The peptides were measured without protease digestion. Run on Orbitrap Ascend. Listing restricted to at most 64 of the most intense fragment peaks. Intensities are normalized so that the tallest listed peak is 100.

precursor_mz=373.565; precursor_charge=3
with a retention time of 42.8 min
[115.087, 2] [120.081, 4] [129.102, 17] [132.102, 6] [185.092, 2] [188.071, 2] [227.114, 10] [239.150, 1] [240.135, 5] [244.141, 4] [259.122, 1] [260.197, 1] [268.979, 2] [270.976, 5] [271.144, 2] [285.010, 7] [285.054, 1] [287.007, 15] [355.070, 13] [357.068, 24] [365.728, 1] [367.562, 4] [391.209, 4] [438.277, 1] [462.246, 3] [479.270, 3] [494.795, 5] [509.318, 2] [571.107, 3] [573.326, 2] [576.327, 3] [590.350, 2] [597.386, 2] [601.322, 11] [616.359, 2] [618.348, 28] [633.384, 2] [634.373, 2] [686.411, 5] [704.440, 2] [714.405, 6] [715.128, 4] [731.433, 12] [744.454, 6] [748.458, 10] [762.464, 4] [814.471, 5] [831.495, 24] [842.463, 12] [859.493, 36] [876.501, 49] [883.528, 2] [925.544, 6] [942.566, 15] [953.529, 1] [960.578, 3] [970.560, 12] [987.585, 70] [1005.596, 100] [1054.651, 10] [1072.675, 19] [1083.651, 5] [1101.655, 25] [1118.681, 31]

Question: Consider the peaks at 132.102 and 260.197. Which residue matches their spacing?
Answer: Subtraction gives 128.095, which matches the residue mass of lysine (K) (128.095).

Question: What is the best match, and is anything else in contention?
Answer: SRFARLQKL
Assignment confidence: near certain, 99%

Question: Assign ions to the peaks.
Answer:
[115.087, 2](?) [120.081, 4](Imm-F) [129.102, 17](?) [132.102, 6](y1) [185.092, 2](?) [188.071, 2](?) [227.114, 10](b2-NH3) [239.150, 1](?) [240.135, 5](?) [244.141, 4](b2) [259.122, 1](?) [260.197, 1](y2) [268.979, 2](?) [270.976, 5](?) [271.144, 2](?) [285.010, 7](?) [285.054, 1](?) [287.007, 15](?) [355.070, 13](?) [357.068, 24](?) [365.728, 1](?) [367.562, 4](precursor-H2O³⁺) [391.209, 4](b3) [438.277, 1](y7²⁺) [462.246, 3](b4) [479.270, 3](?) [494.795, 5](?) [509.318, 2](?) [571.107, 3](?) [573.326, 2](?) [576.327, 3](?) [590.350, 2](a5) [597.386, 2](?) [601.322, 11](b5-NH3) [616.359, 2](?) [618.348, 28](b5) [633.384, 2](?) [634.373, 2](?) [686.411, 5](?) [704.440, 2](?) [714.405, 6](b6-NH3) [715.128, 4](?) [731.433, 12](b6) [744.454, 6](?) [748.458, 10](?) [762.464, 4](?) [814.471, 5](?) [831.495, 24](a7) [842.463, 12](b7-NH3) [859.493, 36](b7) [876.501, 49](?) [883.528, 2](?) [925.544, 6](?) [942.566, 15](?) [953.529, 1](?) [960.578, 3](?) [970.560, 12](b8-NH3) [987.585, 70](b8) [1005.596, 100](?) [1054.651, 10](?) [1072.675, 19](?) [1083.651, 5](?) [1101.655, 25](?) [1118.681, 31](precursor)

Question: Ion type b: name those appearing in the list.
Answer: b2, b3, b4, b5, b6, b7 and b8.

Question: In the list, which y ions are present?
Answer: y1, y2 and y7.

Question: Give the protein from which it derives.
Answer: 3-hydroxy-3-methylglutaryl-coenzyme A reductase (HMGCR, P04035), residues 626 to 634.